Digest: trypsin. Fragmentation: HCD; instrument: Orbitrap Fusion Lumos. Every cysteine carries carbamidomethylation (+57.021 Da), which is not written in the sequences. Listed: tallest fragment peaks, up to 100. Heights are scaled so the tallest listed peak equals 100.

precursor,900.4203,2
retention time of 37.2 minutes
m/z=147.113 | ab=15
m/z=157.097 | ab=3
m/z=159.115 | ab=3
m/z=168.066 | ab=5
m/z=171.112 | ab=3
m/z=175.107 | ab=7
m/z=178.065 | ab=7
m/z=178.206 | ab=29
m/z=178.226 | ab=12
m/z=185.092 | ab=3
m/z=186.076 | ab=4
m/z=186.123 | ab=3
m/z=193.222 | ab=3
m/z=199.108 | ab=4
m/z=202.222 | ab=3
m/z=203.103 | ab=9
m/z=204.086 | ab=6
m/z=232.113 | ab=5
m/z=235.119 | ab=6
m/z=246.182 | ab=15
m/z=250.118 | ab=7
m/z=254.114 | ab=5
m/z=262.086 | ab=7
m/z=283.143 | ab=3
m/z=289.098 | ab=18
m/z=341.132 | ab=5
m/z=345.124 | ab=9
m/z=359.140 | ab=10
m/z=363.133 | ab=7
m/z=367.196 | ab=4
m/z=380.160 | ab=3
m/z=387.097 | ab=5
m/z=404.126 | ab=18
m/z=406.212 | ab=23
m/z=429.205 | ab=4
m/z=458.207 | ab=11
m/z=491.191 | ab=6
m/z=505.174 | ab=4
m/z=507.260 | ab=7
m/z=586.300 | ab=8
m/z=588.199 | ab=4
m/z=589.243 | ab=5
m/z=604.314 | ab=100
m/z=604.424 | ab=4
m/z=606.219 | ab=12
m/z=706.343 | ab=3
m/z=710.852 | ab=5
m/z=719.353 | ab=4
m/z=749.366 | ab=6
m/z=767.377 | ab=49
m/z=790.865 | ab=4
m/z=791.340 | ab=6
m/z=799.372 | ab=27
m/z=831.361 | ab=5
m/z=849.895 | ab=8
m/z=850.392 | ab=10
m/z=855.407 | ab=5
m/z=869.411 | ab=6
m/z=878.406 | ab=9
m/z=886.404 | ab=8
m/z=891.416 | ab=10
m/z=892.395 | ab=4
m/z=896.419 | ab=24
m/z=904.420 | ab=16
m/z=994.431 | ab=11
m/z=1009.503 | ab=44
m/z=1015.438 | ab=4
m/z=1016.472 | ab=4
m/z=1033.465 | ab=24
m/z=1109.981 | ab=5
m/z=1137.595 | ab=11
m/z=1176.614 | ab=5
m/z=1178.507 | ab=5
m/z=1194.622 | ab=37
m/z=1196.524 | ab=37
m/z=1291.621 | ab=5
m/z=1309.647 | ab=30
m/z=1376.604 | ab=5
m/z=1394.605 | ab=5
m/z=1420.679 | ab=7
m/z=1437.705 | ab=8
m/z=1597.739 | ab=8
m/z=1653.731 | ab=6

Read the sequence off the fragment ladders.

The precursor appears at m/z 900.4203 with charge 2+; its neutral mass is 1798.826 Da.

The y ions, taken from the C-terminus, build up from water plus a proton (19.018):
y1 147.113: +128.095 = K
y2 246.182: +99.069 = V
y3 406.212: +160.030 = C(+57.02)
y4 507.260: +101.048 = T
y5 604.314: +97.054 = P
y6 767.377: +163.063 = Y
y7 896.419: +129.042 = E
y8 1009.503: +113.084 = L/I
y9 1137.595: +128.092 = K
y10 1194.622: +57.027 = G
y11 1309.647: +115.025 = D
y12 1437.705: +128.058 = Q
y13 1597.739: +160.034 = C(+57.02)
From: last y ion; to: whole peptide (MH+); difference: 202.09 = possibly A + M, or T + T

b series, N-terminal residue first, counted from a proton (1.007):
b2 203.103: +202.096 = possibly A + M, or T + T
b3 363.133: +160.030 = C(+57.02)
b4 491.191: +128.058 = Q
b5 606.219: +115.028 = D
b7 791.340: +185.121 = possibly G + K
b8 904.420: +113.080 = L/I
b9 1033.465: +129.045 = E
b10 1196.524: +163.059 = Y
b? 1653.731: +457.207 = a stretch that the mass alone does not identify
Taking water and the last b ion from MH+ leaves 128.09 = K

Combined: <gap 202.096>CQDGKLEYPTCVK. These steps give only the mass of each gap. L is written for L/I.

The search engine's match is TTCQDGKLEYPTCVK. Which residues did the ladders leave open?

202.096: TT, 202.095 by calculation
Its calculated mass is 1798.823 Da, and the precursor gives 1798.826.

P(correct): 99%
Annotation: 147.113 (y1), 171.112 (PT-CO internal), 175.107 (a2), 185.092 (b2-H2O), 186.123 (GK internal), 199.108 (PT internal), 203.103 (b2), 246.182 (y2), 262.086 (TC internal), 289.098 (CQ internal), 345.124 (b3-H2O), 359.140 (PTC internal), 363.133 (b3), 404.126 (CQD internal), 406.212 (y3), 458.207 (PTCV internal), 491.191 (b4), 505.174 (TCQD internal), 507.260 (y4), 586.300 (y5-H2O), 604.314 (y5), 606.219 (b5), 719.353 (y12^2+), 749.366 (y6-H2O), 767.377 (y6), 790.865 (y13-NH3^2+), 791.340 (b7), 799.372 (y13^2+), 849.895 (y14^2+), 850.392 (y14^2+ M+1), 878.406 (y7-H2O), 886.404 (b8-H2O), 891.416 (prec-H2O^2+), 896.419 (y7), 904.420 (b8), 1009.503 (y8), 1033.465 (b9), 1137.595 (y9), 1176.614 (y10-H2O), 1178.507 (b10-H2O), 1194.622 (y10), 1196.524 (b10), 1309.647 (y11), 1376.604 (b12-H2O), 1420.679 (y12-NH3), 1437.705 (y12), 1597.739 (y13), 1653.731 (b14)